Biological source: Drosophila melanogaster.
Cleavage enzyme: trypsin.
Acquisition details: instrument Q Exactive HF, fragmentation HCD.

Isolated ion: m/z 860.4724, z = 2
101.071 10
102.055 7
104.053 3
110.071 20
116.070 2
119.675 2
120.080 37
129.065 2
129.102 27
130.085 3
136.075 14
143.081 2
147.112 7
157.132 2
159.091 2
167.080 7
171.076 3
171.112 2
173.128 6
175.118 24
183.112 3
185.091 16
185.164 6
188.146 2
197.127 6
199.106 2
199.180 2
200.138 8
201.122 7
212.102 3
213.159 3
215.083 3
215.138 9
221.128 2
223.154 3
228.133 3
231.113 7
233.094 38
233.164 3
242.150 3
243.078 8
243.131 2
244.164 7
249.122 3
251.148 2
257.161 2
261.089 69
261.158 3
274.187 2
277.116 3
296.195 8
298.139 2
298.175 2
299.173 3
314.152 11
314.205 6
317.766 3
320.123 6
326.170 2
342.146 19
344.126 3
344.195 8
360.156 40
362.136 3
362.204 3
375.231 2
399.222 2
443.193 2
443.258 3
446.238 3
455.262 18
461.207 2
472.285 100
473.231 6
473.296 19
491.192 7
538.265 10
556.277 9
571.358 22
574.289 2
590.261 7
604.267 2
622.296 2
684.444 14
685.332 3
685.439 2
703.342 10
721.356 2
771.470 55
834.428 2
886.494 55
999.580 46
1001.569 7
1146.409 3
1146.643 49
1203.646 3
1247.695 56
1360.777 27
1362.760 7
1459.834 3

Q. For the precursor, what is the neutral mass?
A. With 1.00728 as the proton mass, (m/z − 1.00728) × 2 = 1718.930 Da.

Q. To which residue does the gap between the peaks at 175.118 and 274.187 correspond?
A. Difference 99.069, in line with valine (V) (residue mass 99.068).

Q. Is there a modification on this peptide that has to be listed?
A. No reportable modification.

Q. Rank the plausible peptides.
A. EMVLTFIDSLVPTVR, probability 99%

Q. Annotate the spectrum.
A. {"102.055": "a1", "104.053": "imm. M", "120.080": "imm. F", "171.112": "internal PT-CO", "173.128": "internal SL-CO", "175.118": "y1", "183.112": "internal SL-H2O", "185.164": "internal VL-CO", "197.127": "internal VP", "199.106": "internal PT", "201.122": "internal SL", "213.159": "internal VL", "215.138": "internal LT", "221.128": "internal TF-CO", "231.113": "internal MV", "233.094": "a2", "233.164": "internal FI-CO", "243.078": "b2-H2O", "249.122": "internal TF", "257.161": "y2-NH3", "261.089": "b2", "261.158": "internal FI", "274.187": "y2", "296.195": "internal VLT-H2O", "298.175": "internal VPT", "314.205": "internal VLT", "342.146": "b3-H2O", "344.195": "internal LTF-H2O", "360.156": "b3", "362.204": "internal LTF", "375.231": "y3", "455.262": "y4-NH3", "472.285": "y4", "556.277": "b5-H2O", "571.358": "y5", "574.289": "b5", "684.444": "y6", "703.342": "b6-H2O", "721.356": "b6", "771.470": "y7", "886.494": "y8", "999.580": "y9", "1146.643": "y10", "1247.695": "y11", "1360.777": "y12", "1459.834": "y13"}

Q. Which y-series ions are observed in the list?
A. y1, y2, y3, y4, y5, y6, y7, y8, y9, y10, y11, y12 and y13.

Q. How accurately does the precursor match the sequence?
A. The calculated m/z comes out at 860.4711, for an error of +1.5 ppm.